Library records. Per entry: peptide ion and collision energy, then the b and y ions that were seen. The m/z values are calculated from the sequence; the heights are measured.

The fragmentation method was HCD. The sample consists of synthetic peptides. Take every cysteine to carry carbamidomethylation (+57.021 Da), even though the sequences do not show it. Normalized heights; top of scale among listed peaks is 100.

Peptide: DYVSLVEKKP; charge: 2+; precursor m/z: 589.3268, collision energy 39
- [279.098,100] <b_2>
- [378.166,74] <b_3>
- [465.198,51] <b_4>
- [578.282,33] <b_5>
- [677.350,13] <b_6>
- [806.393,2] <b_7>
- [934.488,4] <b_8>

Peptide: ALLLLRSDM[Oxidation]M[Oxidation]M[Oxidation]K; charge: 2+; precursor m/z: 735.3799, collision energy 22
- [147.113,22] <y_1>
- [185.128,22] <b_2>
- [294.148,24] <y_2>
- [298.213,46] <b_3>
- [411.297,29] <b_4>
- [441.184,15] <y_3>
- [515.292,7] <b_9^2>
- [524.381,9] <b_5>
- [530.235,8] <y_8^2>
- [586.777,21] <y_9^2>
- [588.219,100] <y_4>
- [588.809,26] <b_10^2>
- [643.319,36] <y_10^2>
- [662.327,25] <b_11^2>
- [680.482,25] <b_6>
- [767.514,6] <b_7>
- [790.278,20] <y_6>
- [882.541,97] <b_8>
- [946.379,12] <y_7>
- [1029.576,12] <b_9>
- [1059.463,11] <y_8>
- [1172.547,10] <y_9>
- [1176.612,9] <b_10>
- [1323.647,10] <b_11>

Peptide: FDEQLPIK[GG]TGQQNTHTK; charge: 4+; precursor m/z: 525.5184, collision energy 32
- [147.113,11] <y_1>
- [248.160,16] <y_2>
- [263.103,36] <b_2>
- [364.688,2] <y_6^2>
- [385.219,16] <y_3>
- [392.145,20] <b_3>
- [457.228,6] <y_8^2>
- [486.267,11] <y_4>
- [489.595,28] <y_12^3>
- [507.752,14] <y_9^2>
- [520.204,41] <b_4>
- [600.310,32] <y_5>
- [628.821,45] <y_10^2>
- [633.288,23] <b_5>
- [685.363,16] <y_11^2>
- [728.369,19] <y_6>
- [730.341,6] <b_6>
- [733.889,100] <y_12^2>
- [790.431,12] <y_13^2>
- [856.427,3] <y_7>
- [913.449,23] <y_8>
- [1014.496,30] <y_9>
- [1256.634,10] <y_10>

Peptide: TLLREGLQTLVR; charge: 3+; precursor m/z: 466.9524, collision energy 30
- [175.119,8] <y_1>
- [215.139,12] <b_2>
- [274.187,6] <y_2>
- [387.271,8] <y_3>
- [456.269,1] <b_8^2>
- [488.319,25] <y_4>
- [536.317,6] <y_9^2>
- [592.859,100] <y_10^2>
- [616.378,12] <y_5>
- [649.401,12] <y_11^2>
- [670.388,11] <b_6>
- [783.472,9] <b_7>
- [911.531,2] <b_8>
- [915.526,2] <y_8>
- [1012.579,1] <b_9>

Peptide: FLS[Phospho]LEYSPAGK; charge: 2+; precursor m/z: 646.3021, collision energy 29
- [147.113,14] <y_1>
- [204.134,25] <y_2>
- [261.160,52] <b_2>
- [275.171,8] <y_3>
- [372.224,80] <y_4>
- [428.158,23] <b_3>
- [459.256,49] <y_5>
- [622.320,90] <y_6>
- [670.285,5] <b_5>
- [751.362,100] <y_7>
- [864.446,44] <y_8>
- [1031.444,71] <y_9>

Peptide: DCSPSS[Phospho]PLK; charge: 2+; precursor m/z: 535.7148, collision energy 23
- [147.113,6] <y_1>
- [276.065,60] <b_2>
- [354.670,2] <y_6^2>
- [357.250,5] <y_3>
- [363.097,20] <b_3>
- [398.186,3] <y_7^2>
- [524.248,3] <y_4>
- [611.280,6] <y_5>
- [708.333,76] <y_6>
- [795.365,100] <y_7>
- [924.317,1] <b_8>

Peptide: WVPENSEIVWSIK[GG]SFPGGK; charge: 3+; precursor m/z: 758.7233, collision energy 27
- [147.113,9] <y_1>
- [204.134,4] <y_2>
- [261.156,10] <y_3>
- [286.155,23] <b_2>
- [358.208,24] <y_4>
- [474.269,5] <y_8^2>
- [505.277,7] <y_5>
- [517.785,6] <y_9^2>
- [592.309,20] <y_6>
- [610.825,7] <y_10^2>
- [834.447,23] <y_7>
- [947.531,7] <y_8>
- [955.452,10] <b_8>
- [995.007,100] <y_17^2>
- [1034.563,20] <y_9>
- [1220.642,21] <y_10>
- [1319.711,10] <y_11>

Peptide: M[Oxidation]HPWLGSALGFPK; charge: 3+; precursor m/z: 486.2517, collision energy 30
- [147.113,25] <y_1>
- [244.166,100] <y_2>
- [281.173,4] <y_5^2>
- [284.620,3] <b_4^2>
- [285.102,32] <b_2>
- [316.692,2] <y_6^2>
- [341.163,3] <b_5^2>
- [369.673,4] <b_6^2>
- [391.234,13] <y_3>
- [448.255,86] <y_4>
- [561.340,58] <y_5>
- [568.234,45] <b_4>
- [632.377,29] <y_6>
- [681.318,21] <b_5>
- [719.409,14] <y_7>
- [738.339,20] <b_6>
- [776.430,37] <y_8>
- [825.371,9] <b_7>
- [896.408,18] <b_8>

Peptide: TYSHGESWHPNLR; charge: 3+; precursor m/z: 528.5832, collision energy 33
- [175.119,9] <y_1>
- [250.153,11] <y_4^2>
- [265.118,11] <b_2>
- [288.203,2] <y_2>
- [318.682,9] <y_5^2>
- [352.150,2] <b_3>
- [402.246,5] <y_3>
- [411.722,1] <y_6^2>
- [455.238,4] <y_7^2>
- [489.209,2] <b_4>
- [499.299,100] <y_4>
- [519.759,3] <y_8^2>
- [543.225,3] <b_9^2>
- [548.270,22] <y_9^2>
- [616.800,20] <y_10^2>
- [636.358,12] <y_5>
- [660.316,24] <y_11^2>
- [675.273,1] <b_6>
- [741.847,2] <y_12^2>
- [762.305,3] <b_7>
- [909.469,6] <y_7>
- [948.385,2] <b_8>
- [1038.512,4] <y_8>
- [1095.533,10] <y_9>

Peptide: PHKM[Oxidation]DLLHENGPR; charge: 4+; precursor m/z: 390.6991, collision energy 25
- [175.119,14] <y_1>
- [235.119,16] <b_2>
- [272.172,8] <y_2>
- [286.643,2] <y_5^2>
- [313.142,10] <b_5^2>
- [329.193,25] <y_3>
- [330.173,10] <b_8^3>
- [355.172,29] <y_6^2>
- [363.214,4] <b_3>
- [369.684,8] <b_6^2>
- [373.187,6] <b_9^3>
- [411.201,6] <b_10^3>
- [411.714,22] <y_7^2>
- [426.226,4] <b_7^2>
- [442.559,14] <y_11^3>
- [443.236,43] <y_4>
- [468.257,20] <y_8^2>
- [488.246,100] <y_12^3>
- [494.755,27] <b_8^2>
- [525.770,14] <y_9^2>
- [572.279,33] <y_5>
- [599.288,6] <y_10^2>
- [625.276,2] <b_5>
- [663.335,4] <y_11^2>
- [709.338,12] <y_6>

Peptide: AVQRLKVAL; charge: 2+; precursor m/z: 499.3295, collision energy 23
- [132.102,7] <y_1>
- [171.113,31] <b_2>
- [203.139,34] <y_2>
- [299.171,2] <b_3>
- [302.207,13] <y_3>
- [348.729,10] <b_6^2>
- [398.264,90] <b_7^2>
- [414.277,12] <y_7^2>
- [430.302,5] <y_4>
- [433.782,100] <b_8^2>
- [455.272,5] <b_4>
- [463.811,5] <y_8^2>
- [543.386,2] <y_5>
- [568.357,9] <b_5>
- [696.452,42] <b_6>
- [699.488,3] <y_6>
- [795.520,22] <b_7>
- [827.546,9] <y_7>
- [866.557,1] <b_8>

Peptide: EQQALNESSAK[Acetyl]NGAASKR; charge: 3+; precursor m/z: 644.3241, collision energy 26
- [175.119,2] <y_1>
- [258.108,16] <b_2>
- [352.196,2] <y_7^2>
- [437.249,2] <y_8^2>
- [516.283,4] <y_10^2>
- [559.799,20] <y_11^2>
- [624.321,32] <y_12^2>
- [681.342,100] <y_13^2>
- [703.385,3] <y_7>
- [737.884,81] <y_14^2>
- [773.403,74] <y_15^2>
- [837.432,57] <y_16^2>
- [1031.559,3] <y_10>

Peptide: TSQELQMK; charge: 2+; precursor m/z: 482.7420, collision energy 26
- [147.113,19] <y_1>
- [189.087,48] <b_2>
- [278.153,33] <y_2>
- [317.146,3] <b_3>
- [388.702,24] <y_6^2>
- [406.212,21] <y_3>
- [432.218,17] <y_7^2>
- [446.188,8] <b_4>
- [519.296,41] <y_4>
- [559.272,2] <b_5>
- [648.339,89] <y_5>
- [687.331,4] <b_6>
- [776.397,100] <y_6>
- [818.371,2] <b_7>
- [863.429,43] <y_7>